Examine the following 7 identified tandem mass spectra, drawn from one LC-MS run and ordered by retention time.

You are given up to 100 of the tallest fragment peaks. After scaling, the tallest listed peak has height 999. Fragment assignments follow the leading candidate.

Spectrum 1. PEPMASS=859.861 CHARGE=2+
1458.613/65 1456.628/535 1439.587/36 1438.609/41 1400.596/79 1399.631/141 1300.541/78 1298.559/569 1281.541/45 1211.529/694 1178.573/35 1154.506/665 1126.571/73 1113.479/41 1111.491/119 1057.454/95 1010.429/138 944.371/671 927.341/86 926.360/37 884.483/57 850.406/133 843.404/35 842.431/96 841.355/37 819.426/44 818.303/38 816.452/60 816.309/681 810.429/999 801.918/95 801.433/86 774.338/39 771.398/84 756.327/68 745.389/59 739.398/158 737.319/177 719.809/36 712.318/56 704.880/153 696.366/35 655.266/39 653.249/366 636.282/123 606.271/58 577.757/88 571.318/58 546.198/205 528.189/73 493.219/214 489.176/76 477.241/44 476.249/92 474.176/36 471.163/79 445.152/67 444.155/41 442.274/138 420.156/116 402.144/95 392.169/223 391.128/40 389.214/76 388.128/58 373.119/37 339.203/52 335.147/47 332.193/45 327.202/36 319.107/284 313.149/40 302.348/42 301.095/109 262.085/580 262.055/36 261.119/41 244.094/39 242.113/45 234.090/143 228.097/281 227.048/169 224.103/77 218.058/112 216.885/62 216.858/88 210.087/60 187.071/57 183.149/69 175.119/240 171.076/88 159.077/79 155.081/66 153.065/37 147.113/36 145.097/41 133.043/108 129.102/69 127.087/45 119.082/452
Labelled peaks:
mz,ion
175.119,y1 +R
335.147,y2 +C(+57.02)
392.169,y3 +G
493.219,y4 +T
653.249,y5 +C(+57.02)
816.309,y6 +Y
944.371,y7 +Q
1057.454,y8 +I
1154.506,y9 +P
577.757,y9++
1211.529,y10 +G
606.271,y10++
1298.559,y11 +S
1456.628,y13 +GT
262.085,b2 +TC(+57.02)
319.107,b3 +G
420.156,b4 +T
774.338,b8
926.360,y7-H2O
927.341,y7-NH3
1281.541,y11-NH3
1438.609,y13-H2O
719.809,y13-H2O++
301.095,b3-H2O
402.144,b4-H2O
489.176,b5-H2O
546.198,b6-H2O
756.327,b8-H2O
234.090,a2
127.087,GP-CO internal
155.081,GP internal
159.077,GT internal
218.058,C(+57.02)G internal
224.103,SGP-H2O internal
242.113,SGP internal
339.203,PIQ internal
133.043,imm. C(cam)
Call: TC(+57.02)GTSGPIQYC(+57.02)TGC(+57.02)R as its M+1 isotope - 99%

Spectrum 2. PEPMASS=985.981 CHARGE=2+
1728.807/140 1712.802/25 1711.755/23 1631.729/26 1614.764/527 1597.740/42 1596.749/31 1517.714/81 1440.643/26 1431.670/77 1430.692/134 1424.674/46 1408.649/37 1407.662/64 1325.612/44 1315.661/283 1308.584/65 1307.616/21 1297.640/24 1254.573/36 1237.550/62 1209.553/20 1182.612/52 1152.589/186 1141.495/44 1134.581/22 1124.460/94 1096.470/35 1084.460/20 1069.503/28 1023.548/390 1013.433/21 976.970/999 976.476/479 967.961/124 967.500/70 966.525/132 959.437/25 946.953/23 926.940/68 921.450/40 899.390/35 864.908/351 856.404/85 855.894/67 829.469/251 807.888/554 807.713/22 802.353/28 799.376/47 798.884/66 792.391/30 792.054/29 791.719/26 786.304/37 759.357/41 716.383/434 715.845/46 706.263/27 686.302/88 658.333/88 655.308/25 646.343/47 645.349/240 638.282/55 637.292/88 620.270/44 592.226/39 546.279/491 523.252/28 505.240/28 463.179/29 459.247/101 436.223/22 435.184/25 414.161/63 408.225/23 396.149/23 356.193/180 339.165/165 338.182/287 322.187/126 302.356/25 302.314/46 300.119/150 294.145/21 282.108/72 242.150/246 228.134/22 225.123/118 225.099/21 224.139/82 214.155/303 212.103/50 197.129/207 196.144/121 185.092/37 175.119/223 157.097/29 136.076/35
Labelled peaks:
mz,ion
175.119,y1 +R
322.187,y2 +F
459.247,y3 +H
546.279,y4 +S
645.349,y5 +V
716.383,y6 +A
829.469,y7 +L
966.525,y8 +H
1023.548,y9 +G
1152.589,y10 +E
1315.661,y11 +Y
658.333,y11++
1430.692,y12 +D
715.845,y12++
1517.714,y13 +S
759.357,y13++
1614.764,y14 +P
807.888,y14++
1728.807,y15 +N
864.908,y15++
921.450,y16++ +I
242.150,b2 +QI
356.193,b3 +N
655.308,b6 +PSD
1141.495,b10
1254.573,b11 +L
1325.612,b12 +A
1424.674,b13 +V
1134.581,y10-H2O
1297.640,y11-H2O
1596.749,y14-H2O
1597.740,y14-NH3
798.884,y14-H2O++
799.376,y14-NH3++
855.894,y15-H2O++
856.404,y15-NH3++
224.139,b2-H2O
225.123,b2-NH3
338.182,b3-H2O
339.165,b3-NH3
436.223,b4-NH3
523.252,b5-NH3
637.292,b6-H2O
638.282,b6-NH3
1124.460,b10-NH3
1237.550,b11-NH3
1307.616,b12-H2O
1308.584,b12-NH3
1407.662,b13-NH3
1631.729,b15-NH3
214.155,a2
976.476,p-H2O++
976.970,p-NH3++
157.097,PS-CO internal
185.092,PS internal
212.103,NP internal
225.099,SH internal
228.134,IN internal
282.108,PSD-H2O internal
300.119,PSD internal
414.161,NPSD internal
463.179,PSDY internal
592.226,PSDYE internal
136.076,imm. Y
Call: QINPSDYEGHLAVSHFR as its M+1 isotope - 99%

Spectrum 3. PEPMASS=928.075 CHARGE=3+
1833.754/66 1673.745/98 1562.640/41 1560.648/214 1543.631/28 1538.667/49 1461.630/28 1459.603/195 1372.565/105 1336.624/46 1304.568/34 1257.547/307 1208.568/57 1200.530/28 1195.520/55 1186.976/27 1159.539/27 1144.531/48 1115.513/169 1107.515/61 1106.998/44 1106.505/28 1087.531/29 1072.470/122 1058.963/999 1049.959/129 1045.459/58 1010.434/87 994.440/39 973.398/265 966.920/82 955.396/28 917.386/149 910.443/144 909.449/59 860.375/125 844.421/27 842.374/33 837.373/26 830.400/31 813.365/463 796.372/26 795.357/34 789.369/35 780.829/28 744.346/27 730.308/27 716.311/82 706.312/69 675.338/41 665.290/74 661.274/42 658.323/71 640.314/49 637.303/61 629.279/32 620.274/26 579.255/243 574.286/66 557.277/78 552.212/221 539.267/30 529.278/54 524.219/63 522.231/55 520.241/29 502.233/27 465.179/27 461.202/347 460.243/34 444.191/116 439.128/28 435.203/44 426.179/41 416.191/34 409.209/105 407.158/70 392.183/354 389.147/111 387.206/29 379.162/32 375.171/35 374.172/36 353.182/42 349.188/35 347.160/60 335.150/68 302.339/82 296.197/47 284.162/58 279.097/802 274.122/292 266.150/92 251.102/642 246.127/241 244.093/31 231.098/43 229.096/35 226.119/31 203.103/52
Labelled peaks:
mz,ion
435.203,y3 +C(+57.02)QK
522.231,y4 +S
579.255,y5 +G
716.311,y6 +H
813.365,y7 +P
973.398,y8 +C(+57.02)
1072.470,y9 +V
1200.530,y10 +Q
1257.547,y11 +G
629.279,y11++
1372.565,y12 +D
1459.603,y13 +S
730.308,y13++
1560.648,y14 +T
780.829,y14++
1673.745,y15 +L
837.373,y15++
1833.754,y16 +C(+57.02)
917.386,y16++
966.920,y17++ +V
1010.434,y18++ +S
1058.963,y19++ +P
1115.513,y20++ +L
1195.520,y21++ +C(+57.02)
279.097,b2 +DY
392.183,b3 +L
552.212,b4 +C(+57.02)
665.290,b5 +L
795.357,y7-H2O
955.396,y8-H2O
620.274,y11-H2O++
1543.631,y14-NH3
1049.959,y19-H2O++
1106.505,y20-H2O++
1106.998,y20-NH3++
374.172,b3-H2O
744.346,b6-H2O
251.102,a2
524.219,a4
637.303,a5
246.127,LC(+57.02)-CO internal
266.150,PSV-H2O internal
274.122,LC(+57.02) internal
284.162,PSV internal
375.171,C(+57.02)LT internal
387.206,LC(+57.02)L internal
444.191,PSVC(+57.02) internal
557.277,PSVC(+57.02)L internal
658.323,PSVC(+57.02)LT internal
Call: DYLC(+57.02)LPSVC(+57.02)LTSDGQVC(+57.02)PHGSC(+57.02)QK as its M+1 isotope - 99%

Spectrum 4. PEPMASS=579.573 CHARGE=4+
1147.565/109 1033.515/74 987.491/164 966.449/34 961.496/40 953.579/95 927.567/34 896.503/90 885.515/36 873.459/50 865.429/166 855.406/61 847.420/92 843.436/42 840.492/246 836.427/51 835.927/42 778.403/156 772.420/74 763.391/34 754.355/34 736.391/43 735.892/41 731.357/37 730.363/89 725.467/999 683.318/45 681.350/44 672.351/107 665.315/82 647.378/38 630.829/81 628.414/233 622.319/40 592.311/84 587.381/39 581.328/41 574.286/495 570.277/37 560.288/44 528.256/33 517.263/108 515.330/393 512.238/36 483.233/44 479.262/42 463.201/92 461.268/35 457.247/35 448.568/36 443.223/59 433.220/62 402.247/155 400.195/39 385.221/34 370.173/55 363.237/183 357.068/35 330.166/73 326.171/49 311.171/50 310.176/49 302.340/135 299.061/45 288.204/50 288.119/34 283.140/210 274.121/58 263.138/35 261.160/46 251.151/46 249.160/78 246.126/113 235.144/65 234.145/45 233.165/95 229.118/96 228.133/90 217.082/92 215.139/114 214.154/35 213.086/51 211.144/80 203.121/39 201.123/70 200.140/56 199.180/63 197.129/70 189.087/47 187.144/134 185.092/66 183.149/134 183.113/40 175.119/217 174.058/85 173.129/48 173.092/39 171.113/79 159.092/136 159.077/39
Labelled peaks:
mz,ion
175.119,y1 +R
288.204,y2 +L
402.247,y3 +N
515.330,y4 +L
628.414,y5 +L
725.467,y6 +P
363.237,y6++
840.492,y7 +D
953.579,y8 +I
263.138,b2 +VY
400.195,b3 +H
528.256,b4 +Q
665.315,b5 +H
778.403,b6 +I
865.429,b7 +S
433.220,b7++
1033.515,b9 +PA
517.263,b9++
1147.565,b10 +N
574.286,b10++
630.829,b11++ +I
681.350,b12++ +T
385.221,y3-NH3
847.420,b7-H2O
622.319,b11-NH3++
672.351,b12-H2O++
235.144,a2
173.129,IS-CO internal
183.113,IS-H2O internal
183.149,PL-CO internal
185.092,SP internal
187.144,IT-CO internal
197.129,IT-H2O internal
200.140,NI-CO internal
201.123,IS internal
211.144,PL internal
213.086,DP internal
215.139,IT internal
228.133,NI internal
229.118,ID internal
251.151,HI internal
283.140,PAN internal
326.171,IDP internal
330.166,TID internal
370.173,SPAN internal
Call: VYHQHISPANITIDPLLNLR as its M+1 isotope - 99%

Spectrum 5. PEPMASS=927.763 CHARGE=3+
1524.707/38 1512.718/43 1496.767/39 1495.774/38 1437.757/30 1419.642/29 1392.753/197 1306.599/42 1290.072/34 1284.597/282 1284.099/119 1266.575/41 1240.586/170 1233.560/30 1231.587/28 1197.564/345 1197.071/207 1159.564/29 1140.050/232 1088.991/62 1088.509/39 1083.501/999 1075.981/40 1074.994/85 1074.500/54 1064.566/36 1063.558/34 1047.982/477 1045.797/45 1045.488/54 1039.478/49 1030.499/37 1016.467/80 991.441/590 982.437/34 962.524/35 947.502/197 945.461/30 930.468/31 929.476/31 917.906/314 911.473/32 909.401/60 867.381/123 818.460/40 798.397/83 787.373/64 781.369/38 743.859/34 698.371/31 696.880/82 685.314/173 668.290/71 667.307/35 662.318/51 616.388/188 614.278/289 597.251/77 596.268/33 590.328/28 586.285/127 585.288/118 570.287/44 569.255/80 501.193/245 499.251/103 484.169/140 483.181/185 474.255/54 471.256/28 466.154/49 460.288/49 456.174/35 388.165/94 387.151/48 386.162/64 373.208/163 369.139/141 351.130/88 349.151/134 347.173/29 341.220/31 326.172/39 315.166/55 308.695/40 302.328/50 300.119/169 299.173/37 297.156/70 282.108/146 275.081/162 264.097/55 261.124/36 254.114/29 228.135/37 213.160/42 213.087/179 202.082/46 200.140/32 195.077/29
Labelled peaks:
mz,ion
460.288,y4
616.388,y5 +R
308.695,y5++
818.460,y7 +SD
947.502,y8 +E
474.255,y8++
662.318,y12++
743.859,y13++ +Y
787.373,y14++ +S
867.381,y15++ +C(+57.02)
917.906,y16++ +T
991.441,y17++ +F
1047.982,y18++ +L
1083.501,y19++ +A
1140.050,y20++ +I
1197.071,y21++ +N
1240.586,y22++ +S
1284.099,y23++ +S
213.087,b2 +DP
300.119,b3 +S
387.151,b4 +S
501.193,b5 +N
614.278,b6 +I
685.314,b7 +A
798.397,b8 +L
945.461,b9 +F
929.476,y8-H2O
930.468,y8-NH3
1045.488,y9-NH3
1306.599,y12-NH3
909.401,y16-NH3++
982.437,y17-H2O++
1039.478,y18-NH3++
1074.500,y19-H2O++
1074.994,y19-NH3++
1231.587,y22-H2O++
195.077,b2-H2O
282.108,b3-H2O
369.139,b4-H2O
483.181,b5-H2O
484.169,b5-NH3
596.268,b6-H2O
597.251,b6-NH3
667.307,b7-H2O
668.290,b7-NH3
781.369,b8-NH3
586.285,a6
200.140,NI-CO internal
202.082,SN internal
228.135,NI internal
297.156,SNI-H2O internal
299.173,NIA internal
315.166,SNI internal
499.251,PSSNI internal
570.287,PSSNIA internal
1197.564,y21++ iso1
1284.597,y23++ iso1
Call: DPSSNIALFTC(+57.02)SYGGFDESDRATLR as its M+2 isotope - 99%

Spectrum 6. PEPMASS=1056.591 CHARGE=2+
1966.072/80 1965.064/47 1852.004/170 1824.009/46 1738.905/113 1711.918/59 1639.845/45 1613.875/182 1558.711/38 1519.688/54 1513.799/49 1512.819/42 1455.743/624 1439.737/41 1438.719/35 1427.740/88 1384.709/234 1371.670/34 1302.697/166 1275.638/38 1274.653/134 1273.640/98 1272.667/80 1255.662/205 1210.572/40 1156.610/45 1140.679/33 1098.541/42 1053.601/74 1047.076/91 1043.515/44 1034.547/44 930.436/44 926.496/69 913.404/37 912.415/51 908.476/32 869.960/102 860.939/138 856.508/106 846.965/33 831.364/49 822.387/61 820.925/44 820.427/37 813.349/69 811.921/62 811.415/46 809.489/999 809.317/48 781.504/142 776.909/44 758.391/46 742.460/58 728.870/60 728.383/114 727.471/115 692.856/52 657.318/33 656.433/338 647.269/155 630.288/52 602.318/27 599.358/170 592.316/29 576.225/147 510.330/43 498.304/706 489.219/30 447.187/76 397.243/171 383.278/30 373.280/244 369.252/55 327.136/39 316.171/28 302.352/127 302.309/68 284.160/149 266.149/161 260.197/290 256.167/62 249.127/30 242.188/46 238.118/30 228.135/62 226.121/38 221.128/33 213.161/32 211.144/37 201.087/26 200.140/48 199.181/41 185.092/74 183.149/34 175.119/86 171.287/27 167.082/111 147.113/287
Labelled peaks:
mz,ion
147.113,y1 +K
260.197,y2 +I
373.280,y3 +L
656.433,y6 +PSV
727.471,y7 +A
856.508,y8 +E
1302.697,y12
1512.819,y14 +PI
1613.875,y15 +T
383.278,b3 +RII
498.304,b4 +D
599.358,b5 +T
809.489,b7 +PI
1053.601,b9 +PF
1255.662,b11 +SD
1384.709,b12 +E
692.856,b12++
1455.743,b13 +A
728.383,b13++
776.909,b14++ +P
1639.845,b15 +S
820.427,b15++
1738.905,b16 +V
869.960,b16++
1852.004,b17 +L
926.496,b17++
1965.064,b18 +I
242.188,y2-H2O
1824.009,y17-H2O
1438.719,b13-NH3
811.415,b15-H2O++
811.921,b15-NH3++
860.939,b16-H2O++
1047.076,p-H2O++
167.082,PS-H2O internal
183.149,PI-CO internal
185.092,PS internal
201.087,EA internal
211.144,PI internal
213.161,VL internal
266.149,PSV-H2O internal
284.160,PSV internal
397.243,PSVL internal
447.187,PFSD internal
510.330,PSVLI internal
647.269,PFSDEA internal
820.925,b15++ iso1
1966.072,b18 iso1
Call: RIIDTPIPFSDEAPSVLIK as its M+1 isotope - 99%

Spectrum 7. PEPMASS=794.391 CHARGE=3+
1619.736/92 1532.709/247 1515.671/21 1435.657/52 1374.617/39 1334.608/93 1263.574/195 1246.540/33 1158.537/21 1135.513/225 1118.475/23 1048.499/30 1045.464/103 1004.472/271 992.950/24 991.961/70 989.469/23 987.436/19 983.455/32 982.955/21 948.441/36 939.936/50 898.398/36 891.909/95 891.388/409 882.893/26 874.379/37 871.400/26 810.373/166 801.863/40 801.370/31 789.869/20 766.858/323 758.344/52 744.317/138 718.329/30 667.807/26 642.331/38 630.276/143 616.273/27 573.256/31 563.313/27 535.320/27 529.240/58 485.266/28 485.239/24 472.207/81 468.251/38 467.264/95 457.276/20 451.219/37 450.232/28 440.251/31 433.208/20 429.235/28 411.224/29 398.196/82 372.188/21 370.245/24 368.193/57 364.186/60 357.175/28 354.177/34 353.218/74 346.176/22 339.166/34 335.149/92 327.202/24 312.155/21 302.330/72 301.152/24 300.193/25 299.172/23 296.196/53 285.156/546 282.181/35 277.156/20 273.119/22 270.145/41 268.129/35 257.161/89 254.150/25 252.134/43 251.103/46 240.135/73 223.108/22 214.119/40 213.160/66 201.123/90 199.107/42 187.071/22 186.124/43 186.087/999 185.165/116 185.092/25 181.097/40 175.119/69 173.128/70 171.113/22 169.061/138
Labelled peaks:
mz,ion
175.119,y1 +R
335.149,y2 +C(+57.02)
472.207,y3 +H
573.256,y4 +T
630.276,y5 +G
744.317,y6 +N
891.388,y7 +F
1004.472,y8 +I
1135.513,y9 +M
1263.574,y10 +Q
1334.608,y11 +A
667.807,y11++
1435.657,y12 +T
718.329,y12++
1532.709,y13 +P
766.858,y13++
1619.736,y14 +S
810.373,y14++
891.909,y15++ +Y
948.441,y16++ +L
991.961,y17++ +S
1048.499,y18++ +L
186.087,b2 +AN
285.156,b3 +V
485.266,b5 +LS
987.436,y8-NH3
1246.540,y10-NH3
1515.671,y13-NH3
758.344,y13-NH3++
801.370,y14-H2O++
801.863,y14-NH3++
882.893,y15-H2O++
939.936,y16-NH3++
982.955,y17-H2O++
983.455,y17-NH3++
169.061,b2-NH3
268.129,b3-NH3
467.264,b5-H2O
257.161,a3
457.276,a5
171.113,PT-CO internal
173.128,LS-CO internal
181.097,PT-H2O internal
185.092,SP internal
185.165,VL-CO internal
186.124,NV-CO internal
199.107,PT internal
201.123,LS internal
213.160,VL internal
214.119,NV internal
223.108,YS-CO internal
251.103,YS internal
252.134,PTA-H2O internal
270.145,PTA internal
273.119,NGT internal
277.156,LY internal
282.181,VLS-H2O internal
300.193,VLS internal
301.152,TAQ internal
327.202,NVL internal
346.176,SLY-H2O internal
357.175,SPTA internal
364.186,SLY internal
451.219,SLYS internal
529.240,PTAQM internal
642.331,PTAQMI internal
Call: ANVLSLYSPTAQMIFNGTHC(+57.02)R as its M+1 isotope - 99%

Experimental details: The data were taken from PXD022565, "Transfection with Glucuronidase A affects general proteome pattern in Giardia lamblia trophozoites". The origin of the sample is Giardia duodenalis assemblage B. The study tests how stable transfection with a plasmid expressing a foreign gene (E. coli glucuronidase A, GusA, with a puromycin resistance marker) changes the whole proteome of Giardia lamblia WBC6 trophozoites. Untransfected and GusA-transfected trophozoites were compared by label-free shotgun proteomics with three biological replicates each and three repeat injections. Experimental condition: strain: WBC6; material: trophozoites; genotype: wild type (untransfected); medium: modified TYI-S-33. The proteins underwent trypsin digestion. Setup: Q Exactive HF, HCD.